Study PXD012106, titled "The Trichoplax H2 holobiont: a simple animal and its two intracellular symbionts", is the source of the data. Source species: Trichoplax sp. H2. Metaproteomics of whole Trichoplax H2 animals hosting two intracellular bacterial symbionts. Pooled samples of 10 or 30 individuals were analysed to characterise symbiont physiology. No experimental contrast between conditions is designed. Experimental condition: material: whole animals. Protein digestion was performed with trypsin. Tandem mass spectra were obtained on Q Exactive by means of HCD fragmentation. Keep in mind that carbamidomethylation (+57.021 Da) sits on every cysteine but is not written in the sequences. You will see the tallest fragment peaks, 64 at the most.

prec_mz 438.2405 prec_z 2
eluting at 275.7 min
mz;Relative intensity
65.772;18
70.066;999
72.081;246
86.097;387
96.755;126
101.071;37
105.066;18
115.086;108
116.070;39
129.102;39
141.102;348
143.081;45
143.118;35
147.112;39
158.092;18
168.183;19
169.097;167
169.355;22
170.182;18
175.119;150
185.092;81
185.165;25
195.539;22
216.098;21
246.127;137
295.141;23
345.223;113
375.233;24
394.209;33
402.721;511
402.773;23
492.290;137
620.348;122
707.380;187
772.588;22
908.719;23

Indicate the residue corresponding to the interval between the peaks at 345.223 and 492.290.
The two peaks differ by 147.067; this matches phenylalanine (F), residue mass 147.068.

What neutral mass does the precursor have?
It comes to 874.466 Da, via (m/z − 1.00728) × 2.

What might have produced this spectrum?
{"APSQFAVR": "near certain, 99%"}

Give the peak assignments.
70.066	P immonium
72.081	V immonium
101.071	Q immonium
141.102	a2
158.092	y1-NH3
169.097	b2
175.119	y1
185.092	int. PS
216.098	int. SQ
345.223	y3
394.209	y7-NH3++
402.721	y7++
492.290	y4
620.348	y5
707.380	y6

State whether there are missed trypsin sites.
None.